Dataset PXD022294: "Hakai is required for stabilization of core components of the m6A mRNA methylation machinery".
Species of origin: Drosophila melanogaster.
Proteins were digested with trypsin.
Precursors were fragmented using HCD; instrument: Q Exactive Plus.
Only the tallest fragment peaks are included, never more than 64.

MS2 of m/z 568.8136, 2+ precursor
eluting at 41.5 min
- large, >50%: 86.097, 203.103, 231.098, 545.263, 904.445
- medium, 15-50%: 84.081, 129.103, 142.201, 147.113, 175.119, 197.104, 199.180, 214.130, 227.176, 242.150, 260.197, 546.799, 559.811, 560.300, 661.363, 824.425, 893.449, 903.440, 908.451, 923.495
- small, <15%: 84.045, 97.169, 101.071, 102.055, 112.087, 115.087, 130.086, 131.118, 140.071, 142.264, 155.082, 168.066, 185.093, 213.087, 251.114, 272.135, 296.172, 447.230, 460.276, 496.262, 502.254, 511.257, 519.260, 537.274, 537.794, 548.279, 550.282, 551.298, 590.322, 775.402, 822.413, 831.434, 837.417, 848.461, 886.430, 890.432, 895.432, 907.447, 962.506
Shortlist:
  GRVYLTGTNR, probability 99%
Formula: C48H81N17O15
Monoisotopic mass: 1135.6098 Da
Mass error: +2.5 ppm
Explained intensity: 29%
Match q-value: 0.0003
Measured neutral mass: 1135.613 Da
Order not fixed by the main ion series: G1-R2, G7-T8
Assignments: y1 +R (175.119); y4 +GTN (447.230); y5 +T (548.279); y6 +L (661.363); y7 +Y (824.425); y8 +V (923.495); b2 +GR (214.130); b8 (848.461); b9 +N (962.506); y2-NH3 (272.135); b2-NH3 (197.104); b3-NH3 (296.172); b8-NH3 (831.434); prec-H2O^2 (559.811); prec-NH3^2 (560.300); imm. L/I (86.097); imm. R-NH3 (112.087)